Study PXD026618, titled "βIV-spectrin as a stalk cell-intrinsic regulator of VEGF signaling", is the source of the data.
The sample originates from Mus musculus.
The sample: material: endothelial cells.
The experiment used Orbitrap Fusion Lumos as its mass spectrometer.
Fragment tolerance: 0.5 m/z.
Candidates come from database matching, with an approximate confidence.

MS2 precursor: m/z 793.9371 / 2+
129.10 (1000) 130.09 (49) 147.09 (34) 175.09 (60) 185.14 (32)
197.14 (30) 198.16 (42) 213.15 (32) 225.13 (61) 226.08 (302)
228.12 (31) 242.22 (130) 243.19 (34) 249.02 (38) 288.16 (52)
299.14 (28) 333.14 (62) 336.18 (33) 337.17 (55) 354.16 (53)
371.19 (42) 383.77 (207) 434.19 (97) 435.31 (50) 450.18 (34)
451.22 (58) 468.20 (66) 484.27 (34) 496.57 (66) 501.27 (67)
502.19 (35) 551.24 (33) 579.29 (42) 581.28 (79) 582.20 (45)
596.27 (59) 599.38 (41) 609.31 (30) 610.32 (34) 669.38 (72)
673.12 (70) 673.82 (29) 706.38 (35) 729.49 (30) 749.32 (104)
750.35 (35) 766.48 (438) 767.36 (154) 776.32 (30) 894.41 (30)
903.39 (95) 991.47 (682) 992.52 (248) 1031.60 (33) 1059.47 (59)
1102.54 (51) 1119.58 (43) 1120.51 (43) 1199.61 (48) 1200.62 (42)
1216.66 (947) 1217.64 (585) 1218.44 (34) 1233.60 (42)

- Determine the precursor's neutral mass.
  First m/z − 1.00728, then × 2: 1585.860 Da.

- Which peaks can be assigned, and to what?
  [(175.09, "y1 +R"), (333.14, "y3 +TG"), (501.27, "y5 +PA"), (669.38, "y7 +PA"), (766.48, "y8 +P"), (383.77, "y8++"), (894.41, "y9 +Q"), (991.47, "y10 +P"), (1119.58, "y11 +Q"), (1216.66, "y12 +P"), (729.49, "y14++ +LK"), (371.19, "b3 +[Acetyl]-SLK"), (468.20, "b4 +P"), (596.27, "b5 +Q"), (484.27, "y5-NH3"), (749.32, "y8-NH3"), (1102.54, "y11-NH3"), (1199.61, "y12-NH3"), (225.13, "b2-H2O"), (354.16, "b3-NH3"), (450.18, "b4-H2O"), (451.22, "b4-NH3"), (579.29, "b5-NH3"), (750.35, "y8-NH3 iso1"), (767.36, "y8 iso1"), (992.52, "y10 iso1"), (1200.62, "y12-NH3 iso1"), (1217.64, "y12 iso1")]

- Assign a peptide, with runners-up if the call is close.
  {"[Acetyl]-SLKPQPQPPAPATGR": "secure"}